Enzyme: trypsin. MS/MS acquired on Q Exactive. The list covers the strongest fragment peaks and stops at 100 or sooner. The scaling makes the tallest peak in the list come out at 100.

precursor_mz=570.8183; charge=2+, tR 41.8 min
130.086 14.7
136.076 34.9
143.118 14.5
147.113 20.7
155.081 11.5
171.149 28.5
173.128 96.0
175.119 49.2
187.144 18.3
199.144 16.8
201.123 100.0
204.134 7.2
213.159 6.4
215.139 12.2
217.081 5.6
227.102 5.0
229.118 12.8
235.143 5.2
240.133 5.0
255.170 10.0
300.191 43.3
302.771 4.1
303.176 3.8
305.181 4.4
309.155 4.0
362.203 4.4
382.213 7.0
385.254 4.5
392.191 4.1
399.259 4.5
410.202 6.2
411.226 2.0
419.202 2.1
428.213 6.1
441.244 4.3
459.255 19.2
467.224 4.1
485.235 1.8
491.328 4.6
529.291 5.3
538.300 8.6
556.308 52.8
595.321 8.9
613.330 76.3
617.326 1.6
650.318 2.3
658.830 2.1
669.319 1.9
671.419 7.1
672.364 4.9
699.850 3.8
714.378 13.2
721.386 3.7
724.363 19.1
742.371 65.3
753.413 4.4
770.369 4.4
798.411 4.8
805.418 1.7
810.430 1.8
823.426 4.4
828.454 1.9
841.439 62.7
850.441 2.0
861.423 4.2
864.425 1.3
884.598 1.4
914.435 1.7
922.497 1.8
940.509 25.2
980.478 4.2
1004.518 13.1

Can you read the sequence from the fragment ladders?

Since the precursor at m/z 570.8183 has charge 2+, its neutral mass is 1139.622 Da.

y series, read from the C-terminus, beginning at water plus a proton (19.018):
y1 147.113: +128.095 = K
y2 204.134: +57.021 = G
y3 305.181: +101.047 = T
y4 362.203: +57.022 = G
y5 459.255: +97.052 = P
y6 556.308: +97.053 = P
y7 613.330: +57.022 = G
y8 742.371: +129.041 = E
y9 841.439: +99.068 = V
y10 940.509: +99.070 = V
Going from the last y ion to the whole peptide (MH+): 200.12 = maybe L/I + S, or T + V; order not shown

Starting from a proton (1.007), the b series reads from the N-terminus:
b2 201.123: +200.116 = maybe L/I + S, or T + V; order not shown
b3 300.191: +99.068 = V
b4 399.259: +99.068 = V

What the steps support is [gap 200.116]VVEGPPGTGK; they leave the rest open.

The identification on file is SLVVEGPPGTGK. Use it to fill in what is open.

SL accounts for the 200.116 gap (calc. 200.116).
Whole peptide: calculated 1139.619 Da, measured 1139.622.

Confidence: confident, 99%
Ion assignments:
- 130.086: y1-NH3
- 147.113: y1
- 155.081: int(GP)
- 171.149: int(VV-CO)
- 173.128: a2
- 199.144: int(VV)
- 201.123: b2
- 204.134: y2
- 213.159: int(LV)
- 229.118: int(VE)
- 300.191: b3
- 305.181: y3
- 309.155: int(GPPG)
- 362.203: y4
- 399.259: b4
- 410.202: int(PPGTG)
- 441.244: y5-H2O
- 459.255: y5
- 538.300: y6-H2O
- 556.308: y6
- 595.321: y7-H2O
- 613.330: y7
- 724.363: y8-H2O
- 742.371: y8
- 823.426: y9-H2O
- 841.439: y9
- 922.497: y10-H2O
- 940.509: y10